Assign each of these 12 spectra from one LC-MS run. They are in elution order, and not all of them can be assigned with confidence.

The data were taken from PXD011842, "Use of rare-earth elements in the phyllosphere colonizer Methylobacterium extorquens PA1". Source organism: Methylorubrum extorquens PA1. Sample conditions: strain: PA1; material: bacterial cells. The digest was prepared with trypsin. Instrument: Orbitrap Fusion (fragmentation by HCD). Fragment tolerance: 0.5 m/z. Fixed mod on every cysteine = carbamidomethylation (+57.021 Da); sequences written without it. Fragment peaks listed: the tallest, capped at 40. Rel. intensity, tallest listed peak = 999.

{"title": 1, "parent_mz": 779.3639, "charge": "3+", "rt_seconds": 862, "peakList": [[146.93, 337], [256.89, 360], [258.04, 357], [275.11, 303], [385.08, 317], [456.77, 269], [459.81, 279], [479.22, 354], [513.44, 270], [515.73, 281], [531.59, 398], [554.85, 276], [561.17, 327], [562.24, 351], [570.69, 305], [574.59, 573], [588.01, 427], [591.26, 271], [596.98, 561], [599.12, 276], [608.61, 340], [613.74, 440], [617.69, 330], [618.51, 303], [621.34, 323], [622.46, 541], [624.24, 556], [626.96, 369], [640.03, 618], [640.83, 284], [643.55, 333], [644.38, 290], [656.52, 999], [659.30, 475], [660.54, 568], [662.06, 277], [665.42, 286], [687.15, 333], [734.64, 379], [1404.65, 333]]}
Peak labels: nothing assigned
Candidate sequences: not identified

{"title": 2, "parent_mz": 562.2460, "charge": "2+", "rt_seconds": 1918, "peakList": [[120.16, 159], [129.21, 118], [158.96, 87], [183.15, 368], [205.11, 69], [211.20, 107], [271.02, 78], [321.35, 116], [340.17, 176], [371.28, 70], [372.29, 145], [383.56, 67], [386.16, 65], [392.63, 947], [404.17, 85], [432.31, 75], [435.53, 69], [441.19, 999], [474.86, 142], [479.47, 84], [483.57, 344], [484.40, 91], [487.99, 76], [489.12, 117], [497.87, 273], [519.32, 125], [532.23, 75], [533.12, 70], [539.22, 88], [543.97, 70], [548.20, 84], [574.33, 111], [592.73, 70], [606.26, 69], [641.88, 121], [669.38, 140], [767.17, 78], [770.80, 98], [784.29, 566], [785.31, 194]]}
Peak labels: nothing assigned
Candidate sequences: not identified

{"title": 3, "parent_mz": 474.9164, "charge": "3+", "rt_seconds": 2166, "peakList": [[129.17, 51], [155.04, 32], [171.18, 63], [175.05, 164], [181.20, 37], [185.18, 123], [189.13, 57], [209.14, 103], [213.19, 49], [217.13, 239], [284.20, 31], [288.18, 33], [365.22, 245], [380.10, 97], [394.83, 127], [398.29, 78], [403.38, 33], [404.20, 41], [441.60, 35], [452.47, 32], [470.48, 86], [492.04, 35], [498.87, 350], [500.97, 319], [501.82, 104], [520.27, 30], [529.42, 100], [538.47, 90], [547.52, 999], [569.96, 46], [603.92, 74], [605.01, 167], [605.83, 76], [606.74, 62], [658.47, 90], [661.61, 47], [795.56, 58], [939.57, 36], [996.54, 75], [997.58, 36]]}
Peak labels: y1 = 175.05; y2 = 288.18; y4 = 529.42; y5 = 658.47; y6 = 795.56; y6^2+ = 398.29; y8 = 939.57; y8^2+ = 470.48; y9 = 996.54; y9^2+ = 498.87; y10^2+ = 547.52; y10^3+ = 365.22; y11^2+ = 603.92; y12^2+ = 661.61; b2 = 217.13; y10-H2O^2+ = 538.47; a2 = 189.13; y9 13C = 997.58
Candidate sequences:
* TDLPGGSHEQLIR (confidence 99%)
Chemical formula: C60H99N19O21
Calculated mass: 1421.7263 Da
Explained intensity: 63%

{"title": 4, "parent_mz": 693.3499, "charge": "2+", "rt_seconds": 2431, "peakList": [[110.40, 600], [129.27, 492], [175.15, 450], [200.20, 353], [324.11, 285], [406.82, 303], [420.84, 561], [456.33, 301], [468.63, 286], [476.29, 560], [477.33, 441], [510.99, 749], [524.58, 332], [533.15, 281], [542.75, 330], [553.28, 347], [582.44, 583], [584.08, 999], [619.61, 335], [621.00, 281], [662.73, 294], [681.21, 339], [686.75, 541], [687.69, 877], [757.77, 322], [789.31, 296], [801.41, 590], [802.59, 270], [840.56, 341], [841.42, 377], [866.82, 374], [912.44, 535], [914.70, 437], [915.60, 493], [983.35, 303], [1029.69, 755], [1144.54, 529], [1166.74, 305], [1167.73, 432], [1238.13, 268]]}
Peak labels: nothing assigned
Candidate sequences: no confident match

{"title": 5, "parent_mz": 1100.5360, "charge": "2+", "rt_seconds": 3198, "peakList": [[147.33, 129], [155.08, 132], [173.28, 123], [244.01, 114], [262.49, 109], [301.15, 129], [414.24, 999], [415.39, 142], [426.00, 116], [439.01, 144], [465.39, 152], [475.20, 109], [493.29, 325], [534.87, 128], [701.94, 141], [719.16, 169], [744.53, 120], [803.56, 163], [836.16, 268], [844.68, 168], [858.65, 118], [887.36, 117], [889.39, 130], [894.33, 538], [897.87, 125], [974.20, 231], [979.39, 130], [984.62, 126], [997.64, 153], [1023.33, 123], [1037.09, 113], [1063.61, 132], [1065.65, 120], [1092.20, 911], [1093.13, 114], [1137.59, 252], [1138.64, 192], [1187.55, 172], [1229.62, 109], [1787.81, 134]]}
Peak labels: y1 = 147.33; y4 = 414.24; y9 = 1063.61; b5 = 493.29; b11 = 1137.59; b15^2+ = 844.68; b16^2+ = 894.33; b5-H2O = 475.20; a5 = 465.39; y4 13C = 415.39; b11 13C = 1138.64
Candidate sequences:
* VGAQHSHDYAAWYSNVPGLK (confidence 90%)
Chemical formula: C100H142N28O29
Calculated mass: 2199.0498 Da
Explained intensity: 40%

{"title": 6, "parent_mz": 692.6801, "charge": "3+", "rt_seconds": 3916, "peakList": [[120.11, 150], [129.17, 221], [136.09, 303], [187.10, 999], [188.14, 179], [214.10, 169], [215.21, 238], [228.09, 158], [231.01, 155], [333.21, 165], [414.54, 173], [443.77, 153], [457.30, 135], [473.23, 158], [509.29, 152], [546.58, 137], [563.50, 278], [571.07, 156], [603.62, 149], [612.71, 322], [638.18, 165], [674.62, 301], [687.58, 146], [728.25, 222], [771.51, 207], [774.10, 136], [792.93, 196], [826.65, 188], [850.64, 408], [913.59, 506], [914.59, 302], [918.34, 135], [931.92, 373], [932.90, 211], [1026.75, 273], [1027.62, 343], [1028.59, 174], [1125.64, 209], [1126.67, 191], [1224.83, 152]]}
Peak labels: y8 = 826.65; y9 = 913.59; y9^2+ = 457.30; y10 = 1026.75; y11 = 1125.64; y11^2+ = 563.50; y12 = 1224.83; y12^2+ = 612.71; y14^2+ = 728.25; y17^2+ = 931.92; b2 = 215.21; a2 = 187.10; immonium Y = 136.09; y9 13C = 914.59
Candidate sequences:
* TLYDETEVVLSGGHSEIAR (confidence 90%)
Chemical formula: C89H142N24O33
Calculated mass: 2075.0171 Da
Explained intensity: 48%
Taxon: Methylorubrum extorquens

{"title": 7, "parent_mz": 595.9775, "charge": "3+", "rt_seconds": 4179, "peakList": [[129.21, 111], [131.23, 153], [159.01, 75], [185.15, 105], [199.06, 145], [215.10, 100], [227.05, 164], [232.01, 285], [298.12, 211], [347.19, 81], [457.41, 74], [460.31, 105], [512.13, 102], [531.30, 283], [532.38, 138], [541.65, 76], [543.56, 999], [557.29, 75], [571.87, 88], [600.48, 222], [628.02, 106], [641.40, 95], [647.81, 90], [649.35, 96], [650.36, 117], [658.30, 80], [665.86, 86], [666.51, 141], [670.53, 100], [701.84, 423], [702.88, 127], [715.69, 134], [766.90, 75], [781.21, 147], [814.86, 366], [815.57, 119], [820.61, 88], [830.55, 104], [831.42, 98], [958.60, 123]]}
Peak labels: y2 = 232.01; y3 = 347.19; y4 = 460.31; y5 = 531.30; y8 = 830.55; y9 = 958.60; y12^2+ = 600.48; y13^2+ = 665.86; y14^2+ = 701.84; y16^2+ = 814.86; y16^3+ = 543.56; b2 = 159.01; y2-NH3 = 215.10; a2 = 131.23; b12^2+ or y11^2+ = 571.87
Candidate sequences:
* SAPEAMGALKDALALDGR (confidence 99%)
Chemical formula: C75H128N22O26S
Calculated mass: 1784.9091 Da
Explained intensity: 55%

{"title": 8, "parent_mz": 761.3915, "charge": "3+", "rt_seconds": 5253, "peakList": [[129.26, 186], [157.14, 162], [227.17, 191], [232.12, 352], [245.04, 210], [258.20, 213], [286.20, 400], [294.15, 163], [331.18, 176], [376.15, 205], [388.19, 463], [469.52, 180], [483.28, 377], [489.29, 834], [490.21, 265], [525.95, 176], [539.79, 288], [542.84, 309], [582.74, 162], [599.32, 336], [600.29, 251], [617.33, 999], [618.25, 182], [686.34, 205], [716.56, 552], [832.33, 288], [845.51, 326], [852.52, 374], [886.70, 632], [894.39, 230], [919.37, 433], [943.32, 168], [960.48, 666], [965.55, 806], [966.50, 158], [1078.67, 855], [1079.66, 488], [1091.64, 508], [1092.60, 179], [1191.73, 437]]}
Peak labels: y2 = 232.12; y3 = 331.18; y4 = 388.19; y5 = 489.29; y6 = 617.33; y7 = 716.56; y8 = 845.51; y9 = 960.48; y10 = 1091.64; b8 = 852.52; b9 = 965.55; b9^2+ = 483.28; b10 = 1078.67; b10^2+ = 539.79; b11 = 1191.73; a2 or y1-H2O = 157.14; y5 13C = 490.21; y6 13C = 618.25; b9 13C = 966.50; b10 13C = 1079.66; y10 13C = 1092.60
Candidate sequences:
* ALCEAHGLLLIMDEVQTGVGR (confidence 99%)
Chemical formula: C97H164N28O31S2
Calculated mass: 2281.1559 Da
Explained intensity: 66%
Taxon: Methylorubrum extorquens

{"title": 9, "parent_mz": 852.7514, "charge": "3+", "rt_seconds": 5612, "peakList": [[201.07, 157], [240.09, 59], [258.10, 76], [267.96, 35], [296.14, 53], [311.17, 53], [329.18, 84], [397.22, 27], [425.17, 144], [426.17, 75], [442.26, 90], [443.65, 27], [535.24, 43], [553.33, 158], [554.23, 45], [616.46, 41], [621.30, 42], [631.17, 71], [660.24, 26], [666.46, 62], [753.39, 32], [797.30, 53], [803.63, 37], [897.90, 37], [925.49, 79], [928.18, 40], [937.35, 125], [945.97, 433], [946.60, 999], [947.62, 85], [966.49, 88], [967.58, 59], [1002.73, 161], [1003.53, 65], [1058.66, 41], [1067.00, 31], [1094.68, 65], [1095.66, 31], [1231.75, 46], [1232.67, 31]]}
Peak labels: y8 = 966.49; y10 = 1094.68; y11 = 1231.75; y11^2+ = 616.46; y15^2+ = 803.63; y18^2+ = 945.97; y18^3+ = 631.17; y19^2+ = 1002.73; b3 = 296.14; b4 = 425.17; b5 = 553.33; b6 = 666.46; b5-H2O = 535.24; a4 = 397.22; y18-H2O^2+ or y18-NH3^2+ = 937.35; b5 13C = 554.23; y8 13C = 967.58; y10 13C = 1095.66; y11 13C = 1232.67
Candidate sequences:
* [Gln->pyro-Glu]-QLAEQIPSTTSADHGAPFAEIFSR (confidence 90%)
Chemical formula: C113H170N30O38
Calculated mass: 2555.2292 Da
Explained intensity: 44%
Taxon: Methylorubrum extorquens

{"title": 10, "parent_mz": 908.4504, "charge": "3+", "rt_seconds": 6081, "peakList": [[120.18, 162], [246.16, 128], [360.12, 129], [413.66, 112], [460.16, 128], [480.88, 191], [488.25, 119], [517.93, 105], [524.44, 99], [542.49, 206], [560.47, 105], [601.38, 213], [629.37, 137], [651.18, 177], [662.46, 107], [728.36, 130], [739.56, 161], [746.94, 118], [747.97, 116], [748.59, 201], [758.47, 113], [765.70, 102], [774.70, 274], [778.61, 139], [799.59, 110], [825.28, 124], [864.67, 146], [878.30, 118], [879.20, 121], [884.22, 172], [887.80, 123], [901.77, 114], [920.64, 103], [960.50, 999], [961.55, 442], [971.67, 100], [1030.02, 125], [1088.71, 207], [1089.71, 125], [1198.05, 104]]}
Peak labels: y2 = 246.16; y4 = 488.25; y5 = 601.38; y6 = 748.59; y10 = 1088.71; y14^2+ = 774.70; y15^2+ = 825.28; y19-H2O^2+ = 1030.02; b7-H2O = 629.37; b8-H2O = 728.36; y8^2+ or b10^2+ = 480.88; y8 or b10 = 960.50; immonium F = 120.18; y10 13C = 1089.71
Candidate sequences:
* GGATCLSVLTDTPSFQGAPDFLIEAR (confidence 90%)
Chemical formula: C119H187N31O40S
Calculated mass: 2722.3272 Da
Explained intensity: 47%
Taxon: Methylorubrum extorquens

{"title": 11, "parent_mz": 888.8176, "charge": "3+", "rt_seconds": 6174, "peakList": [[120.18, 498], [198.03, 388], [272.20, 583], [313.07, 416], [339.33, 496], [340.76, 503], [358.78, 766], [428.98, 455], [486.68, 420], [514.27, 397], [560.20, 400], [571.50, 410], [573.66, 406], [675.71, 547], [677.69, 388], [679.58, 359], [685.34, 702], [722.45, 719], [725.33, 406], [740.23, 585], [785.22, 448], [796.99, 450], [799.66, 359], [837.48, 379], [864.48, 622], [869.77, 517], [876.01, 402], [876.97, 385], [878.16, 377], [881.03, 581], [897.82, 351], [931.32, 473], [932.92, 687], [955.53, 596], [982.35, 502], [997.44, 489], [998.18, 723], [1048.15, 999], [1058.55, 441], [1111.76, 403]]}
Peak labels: y2 = 272.20; y7 = 685.34; y11 = 1111.76; b14^2+ = 679.58
Candidate sequences:
* DHPTLGPAGIEGIVPVDVVLGEGGLPR (confidence 50%)

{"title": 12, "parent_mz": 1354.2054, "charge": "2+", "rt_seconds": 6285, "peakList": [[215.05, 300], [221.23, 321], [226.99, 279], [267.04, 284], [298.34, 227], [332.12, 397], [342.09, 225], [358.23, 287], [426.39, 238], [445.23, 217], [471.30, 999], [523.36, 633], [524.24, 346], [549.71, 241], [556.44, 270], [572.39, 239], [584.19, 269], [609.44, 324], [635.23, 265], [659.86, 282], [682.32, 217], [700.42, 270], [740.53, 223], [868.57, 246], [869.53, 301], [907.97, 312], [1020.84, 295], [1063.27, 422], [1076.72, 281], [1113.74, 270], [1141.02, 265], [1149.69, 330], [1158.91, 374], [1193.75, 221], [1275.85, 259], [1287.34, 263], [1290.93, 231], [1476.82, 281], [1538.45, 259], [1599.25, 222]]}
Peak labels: y4 = 426.39; y5 = 523.36; b2 = 226.99; b3 = 342.09; b4 = 471.30; b5 = 584.19; y6-NH3 = 635.23; a5 = 556.44; a10 = 1113.74
Candidate sequences:
* LLDEIYPVTPDPTLGLNFGEPPGPR (confidence 90%)
Chemical formula: C125H191N29O38
Calculated mass: 2706.3905 Da
Explained intensity: 28%